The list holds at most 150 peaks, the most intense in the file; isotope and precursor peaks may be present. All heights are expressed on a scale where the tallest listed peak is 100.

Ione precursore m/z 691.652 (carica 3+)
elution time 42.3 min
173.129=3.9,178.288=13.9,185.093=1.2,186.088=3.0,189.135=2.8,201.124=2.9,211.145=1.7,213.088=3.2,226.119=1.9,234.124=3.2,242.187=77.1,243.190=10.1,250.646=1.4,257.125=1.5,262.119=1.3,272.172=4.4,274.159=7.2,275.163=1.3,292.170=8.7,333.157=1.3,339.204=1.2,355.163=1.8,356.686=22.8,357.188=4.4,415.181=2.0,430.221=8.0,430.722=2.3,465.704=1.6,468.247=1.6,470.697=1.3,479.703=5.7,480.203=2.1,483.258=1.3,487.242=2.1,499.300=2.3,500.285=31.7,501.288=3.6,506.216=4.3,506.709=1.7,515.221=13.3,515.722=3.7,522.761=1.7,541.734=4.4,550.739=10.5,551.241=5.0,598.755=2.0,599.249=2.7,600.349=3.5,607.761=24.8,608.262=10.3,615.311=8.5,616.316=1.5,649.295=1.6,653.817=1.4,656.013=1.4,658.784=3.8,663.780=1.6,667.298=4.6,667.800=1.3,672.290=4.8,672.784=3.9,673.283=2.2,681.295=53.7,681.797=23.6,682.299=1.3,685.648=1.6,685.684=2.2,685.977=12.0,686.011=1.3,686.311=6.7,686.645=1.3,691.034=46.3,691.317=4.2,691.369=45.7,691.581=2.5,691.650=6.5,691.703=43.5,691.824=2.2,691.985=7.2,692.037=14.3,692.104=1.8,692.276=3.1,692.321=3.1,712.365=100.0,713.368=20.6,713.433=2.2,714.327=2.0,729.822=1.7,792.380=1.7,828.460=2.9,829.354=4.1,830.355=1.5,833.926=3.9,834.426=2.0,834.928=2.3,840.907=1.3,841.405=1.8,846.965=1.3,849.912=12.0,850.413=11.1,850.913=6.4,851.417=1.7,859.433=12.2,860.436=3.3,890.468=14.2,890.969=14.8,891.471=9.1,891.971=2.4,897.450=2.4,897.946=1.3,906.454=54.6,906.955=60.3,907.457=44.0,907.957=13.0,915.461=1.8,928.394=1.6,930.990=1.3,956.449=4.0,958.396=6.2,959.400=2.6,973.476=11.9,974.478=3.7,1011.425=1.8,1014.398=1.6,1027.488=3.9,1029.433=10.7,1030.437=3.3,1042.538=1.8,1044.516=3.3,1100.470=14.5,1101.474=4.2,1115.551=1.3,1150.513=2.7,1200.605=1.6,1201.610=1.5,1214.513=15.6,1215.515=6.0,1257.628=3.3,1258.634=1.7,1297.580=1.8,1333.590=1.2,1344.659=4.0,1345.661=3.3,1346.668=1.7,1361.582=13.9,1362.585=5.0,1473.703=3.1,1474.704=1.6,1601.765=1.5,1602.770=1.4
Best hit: TVTHM[+15.9949]QDEAANFPDPVDR[+14.0157]
Estimated confidence: weak, 55%
Alternative assignments: TVTHM[+15.9949]QDEAANFPDPVD[+14.0157]R - very weak, 30%
These differ only in where the modification sits.
Taxon: Escherichia coli
Neutral mass: 2071.934 Da
Fragment ions for the leading candidate:
712.365: y6
681.295: b12^2
500.285: y4
607.761: b11^2
681.797: b12^2 13C
356.686: y6^2
713.368: y6 13C
1214.513: b11
1100.470: b10
1361.582: b12
515.221: b9^2
859.433: y7
685.977: precursor-NH3^3
973.476: y8
1029.433: b9
550.739: b10^2
608.262: b11^2 13C
615.311: y5
430.221: y7^2
691.985: precursor^3 13C
686.311: precursor-NH3^3 13C
691.650: precursor^3
958.396: b8
1215.515: b11 13C
479.703: b8^2
1362.585: b12 13C
551.241: b10^2 13C
672.290: b12-H2O^2
541.734: b10-H2O^2
357.188: y6^2 13C
506.216: b9-H2O^2
1101.474: b10 13C
829.354: b7
956.449: y8-NH3
173.129: a2
1027.488: y9-NH3
974.478: y8 13C
515.722: b9^2 13C
501.288: y4 13C
1030.437: b9 13C
1044.516: y9
860.436: y7 13C
213.088: internal PD
234.124: internal NF-CO
186.088: internal AN
201.124: b2
189.135: y1
599.249: b11-NH3^2
1150.513: b11-CH4SO
959.400: b8 13C
430.722: y7^2 13C
480.203: b8^2 13C
487.242: y8^2
598.755: b11-H2O^2
714.327: b6
415.181: b7^2
1297.580: b12-CH4SO
1011.425: b9-H2O
729.822: b13^2
506.709: b9-NH3^2
522.761: y9^2
685.648: precursor-H2O^3
928.394: y16-NH3^2
616.316: y5 13C
830.355: b7 13C
257.125: internal AAN
250.646: y4^2
483.258: y4-NH3
333.157: internal ANF
686.645: precursor-NH3^3 13C2
682.299: b12^2 13C2
262.119: internal NF
470.697: b8-H2O^2
1115.551: y10
1333.590: a12
185.093: internal PD-CO

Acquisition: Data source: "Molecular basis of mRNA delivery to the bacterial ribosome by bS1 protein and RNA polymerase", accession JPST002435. Source species: Escherichia coli. The study examines how the 30S ribosomal subunit is recruited to mRNAs by ribosomal protein bS1 and RNA polymerase, combining cryo-EM, single-molecule fluorescence and whole-cell cross-linking mass spectrometry. These runs are peptide size-exclusion fractions of one cross-linked E. coli sample enriched by RNA polymerase (RpoB) pull-down, each injected once or twice. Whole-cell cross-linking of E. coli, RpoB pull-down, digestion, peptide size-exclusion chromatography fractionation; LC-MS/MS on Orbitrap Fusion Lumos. Conditions of this sample: fraction: peptide SEC fraction 9. The digestion used trypsin. Fragmentation was carried out by HCD, with Orbitrap Fusion Lumos as the instrument.